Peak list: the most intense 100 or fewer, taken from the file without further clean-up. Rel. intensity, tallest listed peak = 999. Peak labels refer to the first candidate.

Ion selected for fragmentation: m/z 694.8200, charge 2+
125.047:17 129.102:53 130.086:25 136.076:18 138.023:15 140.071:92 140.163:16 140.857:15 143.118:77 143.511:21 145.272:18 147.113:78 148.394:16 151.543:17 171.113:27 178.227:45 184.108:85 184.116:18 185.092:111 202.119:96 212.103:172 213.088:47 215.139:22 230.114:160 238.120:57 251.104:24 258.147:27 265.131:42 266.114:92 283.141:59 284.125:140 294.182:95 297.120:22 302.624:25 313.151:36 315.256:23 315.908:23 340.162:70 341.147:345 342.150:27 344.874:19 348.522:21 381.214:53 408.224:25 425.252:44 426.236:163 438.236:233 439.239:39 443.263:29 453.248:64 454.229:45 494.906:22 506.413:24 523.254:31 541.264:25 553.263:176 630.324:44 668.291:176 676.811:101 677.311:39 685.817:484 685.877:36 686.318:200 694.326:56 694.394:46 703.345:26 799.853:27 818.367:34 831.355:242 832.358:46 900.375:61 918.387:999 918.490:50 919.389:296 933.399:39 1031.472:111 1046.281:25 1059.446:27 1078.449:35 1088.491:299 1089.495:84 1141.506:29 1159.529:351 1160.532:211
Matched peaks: y1+ = 147.113, y2+ = 294.182, y3+ = 381.214, y4+ = 438.236, y5+ = 553.263, y6+ = 668.291, y7+ = 831.355, y8+ = 918.387, y9+ = 1031.472, y10+ = 1088.491, y11+ = 1159.529, b2+ = 230.114, y1-H2O+ = 129.102, y1-NH3+ = 130.086, y8-H2O+ = 900.375, b2-H2O+ = 212.103, b2-NH3+ = 213.088, b3-H2O+ = 283.141, b3-NH3+ = 284.125, b4-H2O+ = 340.162, b4-NH3+ = 341.147, b5-H2O+ = 453.248, b5-NH3+ = 454.229, b6-NH3+ = 541.264, b7-H2O+ = 703.345, b8-H2O+ = 818.367, b9-H2O+ = 933.399, a2+ = 202.119, prec-H2O++ = 685.817, GI-CO internal = 143.118, GI internal = 171.113, SY internal = 251.104, GIS internal = 258.147, immonium Y = 136.076, b4-NH3+ iso1 = 342.150, y4+ iso1 = 439.239, prec-H2O++ iso1 = 686.318, y7+ iso1 = 832.358, y8+ iso1 = 919.389, y10+ iso1 = 1089.495, y11+ iso1 = 1160.532
Candidate: QTAGISYDDGSFK (prob. 99%)
Modified residues: none; Elemental formula: C60H89N15O23; Calculated monoisotopic mass: 1387.6256 Da; Mass error: -0.1 ppm; Explained intensity: 77%; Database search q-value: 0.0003; Taxon: Plasmodium berghei; Neutral mass: 1387.625 Da

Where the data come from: Biological source: Plasmodium berghei ANKA. Experimental condition: strain: ANKA. The digestion used trypsin. Acquired on Orbitrap Fusion Lumos.